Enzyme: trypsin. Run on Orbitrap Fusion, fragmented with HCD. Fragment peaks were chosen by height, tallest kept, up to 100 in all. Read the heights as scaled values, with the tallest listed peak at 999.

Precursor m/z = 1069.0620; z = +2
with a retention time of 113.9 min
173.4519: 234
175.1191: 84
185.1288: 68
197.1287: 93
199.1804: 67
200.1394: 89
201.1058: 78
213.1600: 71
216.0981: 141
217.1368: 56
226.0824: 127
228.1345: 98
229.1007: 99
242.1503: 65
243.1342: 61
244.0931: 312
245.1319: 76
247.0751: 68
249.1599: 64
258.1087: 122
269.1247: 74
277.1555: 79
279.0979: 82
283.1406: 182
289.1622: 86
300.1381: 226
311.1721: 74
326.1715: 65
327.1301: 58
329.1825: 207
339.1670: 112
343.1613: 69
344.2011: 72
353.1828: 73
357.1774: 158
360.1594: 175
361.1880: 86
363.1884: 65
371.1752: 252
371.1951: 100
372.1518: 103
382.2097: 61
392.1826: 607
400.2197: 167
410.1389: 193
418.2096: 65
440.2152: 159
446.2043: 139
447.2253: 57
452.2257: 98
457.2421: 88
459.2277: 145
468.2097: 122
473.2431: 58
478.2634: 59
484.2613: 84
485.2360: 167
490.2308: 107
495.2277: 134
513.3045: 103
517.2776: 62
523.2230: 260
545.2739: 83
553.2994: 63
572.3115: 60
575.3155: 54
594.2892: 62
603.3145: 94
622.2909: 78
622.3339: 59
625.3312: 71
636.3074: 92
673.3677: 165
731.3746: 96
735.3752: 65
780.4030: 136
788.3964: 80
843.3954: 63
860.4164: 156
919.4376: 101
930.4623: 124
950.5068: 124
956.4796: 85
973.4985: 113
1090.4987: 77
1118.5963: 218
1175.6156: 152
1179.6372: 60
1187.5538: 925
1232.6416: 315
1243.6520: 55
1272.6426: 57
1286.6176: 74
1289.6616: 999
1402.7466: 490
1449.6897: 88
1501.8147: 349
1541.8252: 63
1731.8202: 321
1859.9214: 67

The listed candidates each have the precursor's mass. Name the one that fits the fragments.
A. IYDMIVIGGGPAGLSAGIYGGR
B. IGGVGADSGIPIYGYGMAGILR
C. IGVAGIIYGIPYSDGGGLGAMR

(A)
Series b and y, matched ions: 17 for A, 2 for B and 1 for C.

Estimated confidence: high, 99%
Peak identities: y1 at 175.1191 | internal SAG at 216.0981 | internal IGG at 228.1345 | internal AGL at 242.1503 | a2 at 249.1599 | internal GGGP at 269.1247 | b2 at 277.1555 | internal GGPA at 283.1406 | y3 at 289.1622 | internal AGLS at 329.1825 | internal MIV at 344.2011 | internal DMI at 360.1594 | b3 at 392.1826 | internal YDM at 410.1389 | y4 at 452.2257 | internal DMIV at 459.2277 | a4 at 495.2277 | b4 at 523.2230 | y6 at 622.3339 | b5 at 636.3074 | b6 at 735.3752 | y8 at 780.4030 | y10 at 950.5068 | y12 at 1118.5963 | y13 at 1175.6156 | y14 at 1232.6416 | y15-NH3 at 1272.6426 | y15 at 1289.6616 | y16 at 1402.7466 | y17 at 1501.8147